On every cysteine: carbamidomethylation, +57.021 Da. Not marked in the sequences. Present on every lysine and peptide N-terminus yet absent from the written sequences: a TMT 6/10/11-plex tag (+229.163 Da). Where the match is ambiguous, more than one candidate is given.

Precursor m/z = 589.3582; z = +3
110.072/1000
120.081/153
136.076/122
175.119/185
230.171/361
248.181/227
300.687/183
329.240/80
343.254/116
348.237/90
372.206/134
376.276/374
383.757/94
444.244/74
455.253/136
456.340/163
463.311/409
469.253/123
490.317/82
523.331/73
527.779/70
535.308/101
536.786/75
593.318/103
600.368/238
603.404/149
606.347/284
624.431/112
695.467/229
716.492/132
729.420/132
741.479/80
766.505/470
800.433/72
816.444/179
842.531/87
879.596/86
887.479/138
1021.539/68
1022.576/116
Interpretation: LLPAAALASEHSK
Reliability: almost certain
Next best: none
Modified residues: only the fixed ones; Chemical formula: C74[13C]8H138N18[15N]2O22; Error: +1.4 ppm; Explained intensity: 60%; Cleavages seen: 11 of 12; Taxon: Rattus norvegicus
Peaks accounted for:
imm. H	110.072
intact tag	230.171
y3++	300.687
b1	343.254
y1	376.276
y6++	444.244
b2	456.340
y2	463.311
y3	600.368
b4	624.431
b5	695.467
y4	729.420
b6	766.505
y5	816.444
b7	879.596
y6	887.479

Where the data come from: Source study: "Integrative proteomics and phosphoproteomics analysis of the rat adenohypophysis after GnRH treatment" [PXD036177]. Taxon: Rattus norvegicus. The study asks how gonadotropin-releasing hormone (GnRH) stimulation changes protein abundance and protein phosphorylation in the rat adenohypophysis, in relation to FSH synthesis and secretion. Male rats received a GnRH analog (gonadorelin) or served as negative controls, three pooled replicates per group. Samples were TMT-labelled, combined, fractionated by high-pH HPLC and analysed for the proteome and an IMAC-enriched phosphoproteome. Recorded for this sample: material: adenohypophysis; multiplexed conditions: negative control and GnRH (gonadorelin) treated. The protein sample was treated with trypsin for digestion. The mass spectrometer used was Q Exactive HF, with HCD as the fragmentation method.